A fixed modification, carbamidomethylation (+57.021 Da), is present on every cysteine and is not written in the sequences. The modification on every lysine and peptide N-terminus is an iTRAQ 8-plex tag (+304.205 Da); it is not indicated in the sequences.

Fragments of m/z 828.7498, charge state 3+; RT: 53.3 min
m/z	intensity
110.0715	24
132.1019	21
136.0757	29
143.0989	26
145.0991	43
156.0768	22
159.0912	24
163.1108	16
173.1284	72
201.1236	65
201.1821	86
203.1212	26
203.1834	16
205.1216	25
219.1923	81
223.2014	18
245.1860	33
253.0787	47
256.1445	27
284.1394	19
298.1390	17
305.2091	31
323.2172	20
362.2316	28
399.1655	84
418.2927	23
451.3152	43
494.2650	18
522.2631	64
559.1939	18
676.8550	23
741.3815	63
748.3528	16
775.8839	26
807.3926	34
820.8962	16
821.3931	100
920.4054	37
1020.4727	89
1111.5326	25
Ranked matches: {"GCPEGDKECPWDISLL": "confident"}
Chemical formula: C94[13C]14H170N26[15N]2O34S2
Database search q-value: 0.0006
Protein: Collagen alpha-1(XVI) chain (C7M84_023330, A0A3R7PV40)
Position in protein: 304-319
Taxon: Penaeus vannamei
Precursor neutral mass: 2483.228 Da
Order taken from the database: P3-E4, G5-D6, P10-D12, I13-S14
Ion assignments: b9 2+ 821.3931, b12 2+ 1020.4727, PWD internal 399.1655, b2 522.2631, b8 2+ 741.3815, b6 920.4054, y2 245.1860, tag ion 305.2091, b1 362.2316, b14-H2O 2+ 1111.5326, imm W 159.0912, b7 2+ 676.8550, y1 132.1019, CPWD internal 559.1939, a2 494.2650, b4 748.3528

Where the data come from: The analysed material came from Penaeus vannamei. Experimental condition: material: hepatopancreas; treatment: white spot syndrome virus infection; time: 12 h post infection. Digestion enzyme: trypsin. The mass spectrometer used for acquisition was Q Exactive HF.